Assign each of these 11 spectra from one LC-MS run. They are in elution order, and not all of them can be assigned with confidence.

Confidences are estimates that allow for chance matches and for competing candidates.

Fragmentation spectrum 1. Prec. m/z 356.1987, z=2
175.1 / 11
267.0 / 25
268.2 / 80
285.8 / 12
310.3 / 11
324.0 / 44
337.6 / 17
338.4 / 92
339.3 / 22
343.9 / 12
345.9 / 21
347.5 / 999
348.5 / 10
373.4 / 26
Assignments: no assignments
Suggested sequence: unidentified

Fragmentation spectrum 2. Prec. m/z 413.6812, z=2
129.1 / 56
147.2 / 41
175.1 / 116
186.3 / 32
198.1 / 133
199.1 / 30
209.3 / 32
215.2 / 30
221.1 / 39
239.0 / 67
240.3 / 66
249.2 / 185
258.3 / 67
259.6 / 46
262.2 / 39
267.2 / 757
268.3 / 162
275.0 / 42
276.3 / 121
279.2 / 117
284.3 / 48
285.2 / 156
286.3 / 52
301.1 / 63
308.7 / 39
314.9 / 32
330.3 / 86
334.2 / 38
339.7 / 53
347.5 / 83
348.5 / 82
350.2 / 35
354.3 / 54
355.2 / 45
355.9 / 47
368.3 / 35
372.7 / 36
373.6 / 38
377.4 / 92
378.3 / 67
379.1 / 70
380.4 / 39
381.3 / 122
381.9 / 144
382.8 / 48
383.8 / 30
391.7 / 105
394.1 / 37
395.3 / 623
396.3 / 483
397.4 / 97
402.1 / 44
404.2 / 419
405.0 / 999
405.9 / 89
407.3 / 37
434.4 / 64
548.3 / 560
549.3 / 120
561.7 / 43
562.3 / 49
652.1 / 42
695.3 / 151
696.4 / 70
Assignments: 405.0 precursor-H2O++; 548.3 y5+; 695.3 y6+; 549.3 y5+ M+1; 279.2 b2+; 175.1 y1+; 696.4 y6+ M+1
Suggested sequence: MM[Oxidation]NSTAR, 45%

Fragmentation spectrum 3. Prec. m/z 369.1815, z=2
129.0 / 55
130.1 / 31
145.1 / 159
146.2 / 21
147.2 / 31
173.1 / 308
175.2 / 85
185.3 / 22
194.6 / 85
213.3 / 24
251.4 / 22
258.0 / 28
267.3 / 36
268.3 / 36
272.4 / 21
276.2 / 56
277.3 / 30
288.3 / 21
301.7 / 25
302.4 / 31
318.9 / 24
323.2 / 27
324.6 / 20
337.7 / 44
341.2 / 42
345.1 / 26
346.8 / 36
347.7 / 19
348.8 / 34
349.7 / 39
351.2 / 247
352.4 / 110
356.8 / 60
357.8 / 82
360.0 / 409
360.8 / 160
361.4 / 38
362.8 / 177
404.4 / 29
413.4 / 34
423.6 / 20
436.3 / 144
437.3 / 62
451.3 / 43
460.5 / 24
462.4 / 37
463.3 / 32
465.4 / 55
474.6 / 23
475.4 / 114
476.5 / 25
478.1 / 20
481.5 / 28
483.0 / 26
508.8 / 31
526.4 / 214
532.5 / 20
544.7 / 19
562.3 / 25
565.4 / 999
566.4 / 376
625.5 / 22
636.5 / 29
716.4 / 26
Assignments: no assignments
Suggested sequence: no reliable match

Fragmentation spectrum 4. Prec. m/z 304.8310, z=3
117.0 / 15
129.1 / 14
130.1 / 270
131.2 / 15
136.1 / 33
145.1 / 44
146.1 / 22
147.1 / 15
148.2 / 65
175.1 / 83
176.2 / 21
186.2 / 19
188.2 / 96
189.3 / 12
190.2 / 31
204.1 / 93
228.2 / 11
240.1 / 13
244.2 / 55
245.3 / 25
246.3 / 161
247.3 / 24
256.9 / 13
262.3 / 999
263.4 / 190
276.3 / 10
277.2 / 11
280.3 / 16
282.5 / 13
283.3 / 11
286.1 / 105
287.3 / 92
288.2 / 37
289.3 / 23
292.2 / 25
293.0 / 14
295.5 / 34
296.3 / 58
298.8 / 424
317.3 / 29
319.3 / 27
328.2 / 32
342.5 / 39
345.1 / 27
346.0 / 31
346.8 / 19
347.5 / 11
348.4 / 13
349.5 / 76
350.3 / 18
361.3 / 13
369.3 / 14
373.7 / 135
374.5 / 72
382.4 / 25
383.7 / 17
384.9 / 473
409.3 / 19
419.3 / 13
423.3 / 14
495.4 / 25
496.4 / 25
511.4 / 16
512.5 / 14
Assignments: 384.9 y6++; 298.8 precursor-H2O+++; 286.1 y7+++; 145.1 b2+; 328.2 y5++
Suggested sequence: GSLEIHEK, 45%

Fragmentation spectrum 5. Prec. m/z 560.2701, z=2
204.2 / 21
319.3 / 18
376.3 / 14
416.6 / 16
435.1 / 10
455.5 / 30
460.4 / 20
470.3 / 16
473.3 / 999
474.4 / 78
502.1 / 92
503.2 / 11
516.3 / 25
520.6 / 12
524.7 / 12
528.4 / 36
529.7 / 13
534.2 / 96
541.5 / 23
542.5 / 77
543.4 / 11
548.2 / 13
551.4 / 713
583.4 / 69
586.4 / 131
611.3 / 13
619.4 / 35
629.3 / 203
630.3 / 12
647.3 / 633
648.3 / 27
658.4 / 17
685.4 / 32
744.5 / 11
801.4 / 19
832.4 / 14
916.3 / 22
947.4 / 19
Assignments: no assignments
Suggested sequence: no peptide assigned

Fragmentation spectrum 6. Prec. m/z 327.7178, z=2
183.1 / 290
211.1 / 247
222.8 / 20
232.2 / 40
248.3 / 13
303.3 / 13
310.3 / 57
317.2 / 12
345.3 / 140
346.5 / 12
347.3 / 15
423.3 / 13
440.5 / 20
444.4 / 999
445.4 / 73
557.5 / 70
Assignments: no assignments
Suggested sequence: not identified

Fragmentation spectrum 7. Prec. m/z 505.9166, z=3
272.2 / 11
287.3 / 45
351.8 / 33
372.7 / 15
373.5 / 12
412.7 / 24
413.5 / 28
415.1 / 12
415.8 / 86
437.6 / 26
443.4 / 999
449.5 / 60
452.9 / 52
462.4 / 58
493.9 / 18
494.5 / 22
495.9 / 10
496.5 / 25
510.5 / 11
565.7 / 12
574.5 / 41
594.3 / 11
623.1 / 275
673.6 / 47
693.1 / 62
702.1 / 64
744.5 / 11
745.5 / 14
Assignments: 623.1 y10++; 415.8 y10+++; 702.1 y12++; 452.9 y7++; 673.6 y11++; 574.5 y9++; 351.8 y5++
Suggested sequence: IGTPQDSDEIRER, 90%

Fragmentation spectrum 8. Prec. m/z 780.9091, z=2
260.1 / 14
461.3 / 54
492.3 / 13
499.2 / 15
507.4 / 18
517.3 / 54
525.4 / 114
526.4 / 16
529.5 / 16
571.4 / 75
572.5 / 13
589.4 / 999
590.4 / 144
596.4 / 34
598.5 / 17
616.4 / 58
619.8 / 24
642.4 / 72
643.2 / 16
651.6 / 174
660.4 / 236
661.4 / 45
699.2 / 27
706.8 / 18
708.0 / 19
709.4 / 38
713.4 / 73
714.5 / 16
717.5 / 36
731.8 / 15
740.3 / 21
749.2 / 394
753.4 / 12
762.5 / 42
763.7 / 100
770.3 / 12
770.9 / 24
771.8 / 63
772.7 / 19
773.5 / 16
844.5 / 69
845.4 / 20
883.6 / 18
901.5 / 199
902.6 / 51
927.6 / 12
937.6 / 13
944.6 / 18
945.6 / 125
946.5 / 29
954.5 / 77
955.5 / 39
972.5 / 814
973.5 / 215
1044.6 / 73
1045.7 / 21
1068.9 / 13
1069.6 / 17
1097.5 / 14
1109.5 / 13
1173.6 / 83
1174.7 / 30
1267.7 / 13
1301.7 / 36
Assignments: 589.4 y5+; 972.5 b9+; 660.4 y6+; 973.5 b9+ M+1; 901.5 b8+; 651.6 y12++; 590.4 y5+ M+1; 945.6 y9+; 1173.6 y11+; 954.5 b9-H2O+; 571.4 y5-H2O+; 1044.6 y10+; 844.5 y8+; 616.4 b5+; 517.3 b4+; 902.6 b8+ M+1; 661.4 y6+ M+1; 717.5 b6+; 1301.7 y12+; 1174.7 y11+ M+1; 946.5 y9+ M+1; 1045.7 y10+ M+1; 845.4 y8+ M+1; 1069.6 b10+; 572.5 y5-H2O+ M+1; 1267.7 b12+
Suggested sequence: MQKEVTALAPPTM[Oxidation]K, 99%

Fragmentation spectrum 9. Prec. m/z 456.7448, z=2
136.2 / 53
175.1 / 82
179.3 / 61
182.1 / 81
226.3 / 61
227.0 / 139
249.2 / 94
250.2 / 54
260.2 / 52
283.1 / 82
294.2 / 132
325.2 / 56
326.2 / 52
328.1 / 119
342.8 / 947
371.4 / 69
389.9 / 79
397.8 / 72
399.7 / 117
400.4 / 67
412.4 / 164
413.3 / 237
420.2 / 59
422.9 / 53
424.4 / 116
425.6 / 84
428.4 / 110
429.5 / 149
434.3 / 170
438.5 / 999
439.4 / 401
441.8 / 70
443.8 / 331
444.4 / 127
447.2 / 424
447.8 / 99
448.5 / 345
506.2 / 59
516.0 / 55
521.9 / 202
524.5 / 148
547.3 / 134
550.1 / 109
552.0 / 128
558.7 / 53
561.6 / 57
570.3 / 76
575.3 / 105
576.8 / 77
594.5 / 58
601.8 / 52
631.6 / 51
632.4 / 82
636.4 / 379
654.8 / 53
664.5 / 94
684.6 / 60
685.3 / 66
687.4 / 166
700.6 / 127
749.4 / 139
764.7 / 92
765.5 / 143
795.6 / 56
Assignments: no assignments
Suggested sequence: no peptide assigned

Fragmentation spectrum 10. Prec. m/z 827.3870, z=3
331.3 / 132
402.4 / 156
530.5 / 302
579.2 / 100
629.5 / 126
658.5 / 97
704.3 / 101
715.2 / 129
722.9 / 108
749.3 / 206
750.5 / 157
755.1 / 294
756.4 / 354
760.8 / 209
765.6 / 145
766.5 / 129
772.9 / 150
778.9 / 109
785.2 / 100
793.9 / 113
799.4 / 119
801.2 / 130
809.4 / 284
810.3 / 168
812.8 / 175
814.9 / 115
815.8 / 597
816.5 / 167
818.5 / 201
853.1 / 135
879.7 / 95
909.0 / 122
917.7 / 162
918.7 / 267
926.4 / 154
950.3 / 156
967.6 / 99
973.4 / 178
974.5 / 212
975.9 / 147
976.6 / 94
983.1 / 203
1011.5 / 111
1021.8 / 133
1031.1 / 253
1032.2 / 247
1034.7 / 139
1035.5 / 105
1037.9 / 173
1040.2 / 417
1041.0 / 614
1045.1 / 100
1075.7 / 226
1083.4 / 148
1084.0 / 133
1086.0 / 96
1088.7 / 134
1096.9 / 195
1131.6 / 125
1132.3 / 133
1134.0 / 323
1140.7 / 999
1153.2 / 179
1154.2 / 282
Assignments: no assignments
Suggested sequence: no reliable match

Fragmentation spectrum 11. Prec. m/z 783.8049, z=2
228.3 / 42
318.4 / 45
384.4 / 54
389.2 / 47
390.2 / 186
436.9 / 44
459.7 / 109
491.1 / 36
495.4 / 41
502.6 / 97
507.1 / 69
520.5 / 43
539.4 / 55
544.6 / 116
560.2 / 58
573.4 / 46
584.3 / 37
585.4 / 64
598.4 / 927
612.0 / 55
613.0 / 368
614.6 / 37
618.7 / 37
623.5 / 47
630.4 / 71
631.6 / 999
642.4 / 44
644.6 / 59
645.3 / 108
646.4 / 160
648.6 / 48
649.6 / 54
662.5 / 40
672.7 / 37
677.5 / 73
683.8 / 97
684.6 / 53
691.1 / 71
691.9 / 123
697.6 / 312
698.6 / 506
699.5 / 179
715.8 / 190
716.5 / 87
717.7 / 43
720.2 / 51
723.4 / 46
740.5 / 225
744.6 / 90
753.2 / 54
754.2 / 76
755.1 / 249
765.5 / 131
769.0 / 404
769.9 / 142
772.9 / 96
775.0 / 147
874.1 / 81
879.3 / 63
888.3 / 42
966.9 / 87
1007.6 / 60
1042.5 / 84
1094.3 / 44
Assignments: no assignments
Suggested sequence: no peptide assigned

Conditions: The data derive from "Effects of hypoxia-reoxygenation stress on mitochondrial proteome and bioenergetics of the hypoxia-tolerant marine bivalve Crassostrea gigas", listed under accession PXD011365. Derived from Magallana gigas. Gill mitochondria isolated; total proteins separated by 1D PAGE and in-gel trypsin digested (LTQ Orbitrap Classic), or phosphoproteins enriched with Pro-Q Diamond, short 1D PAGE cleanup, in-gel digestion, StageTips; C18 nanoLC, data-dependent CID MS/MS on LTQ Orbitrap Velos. The sample: material: gill mitochondria. Proteolysis was carried out with trypsin. These are CID spectra. Fragment m/z values are accurate only to about 0.5.